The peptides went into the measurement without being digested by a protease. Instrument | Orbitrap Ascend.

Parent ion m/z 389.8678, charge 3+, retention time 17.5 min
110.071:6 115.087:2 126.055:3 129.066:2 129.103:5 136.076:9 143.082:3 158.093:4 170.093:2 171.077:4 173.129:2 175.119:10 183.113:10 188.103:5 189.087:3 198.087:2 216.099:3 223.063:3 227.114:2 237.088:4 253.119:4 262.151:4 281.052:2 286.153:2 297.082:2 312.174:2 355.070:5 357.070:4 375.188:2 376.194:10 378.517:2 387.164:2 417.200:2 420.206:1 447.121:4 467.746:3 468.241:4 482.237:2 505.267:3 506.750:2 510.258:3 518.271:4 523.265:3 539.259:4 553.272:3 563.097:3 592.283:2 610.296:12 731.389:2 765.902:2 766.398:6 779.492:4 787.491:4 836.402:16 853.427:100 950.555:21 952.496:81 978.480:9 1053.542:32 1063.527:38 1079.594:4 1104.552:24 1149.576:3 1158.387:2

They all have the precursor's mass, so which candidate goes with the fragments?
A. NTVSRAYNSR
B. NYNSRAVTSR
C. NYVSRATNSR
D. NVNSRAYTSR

A fits best.

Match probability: 0.99
Ion assignments:
* 175.119 = y1
* 262.151 = y2
* 376.194 = y3
* 539.259 = y4
* 610.296 = y5
* 766.398 = y6
* 853.427 = y7
* 952.496 = y8
* 1053.542 = y9
* 216.099 = b2
* 158.093 = y1-NH3
* 592.283 = y5-H2O
* 375.188 = y6-NH3++
* 836.402 = y7-NH3
* 467.746 = y8-H2O++
* 468.241 = y8-NH3++
* 518.271 = y9-H2O++
* 198.087 = b2-H2O
* 188.103 = a2
* 136.076 = immonium Y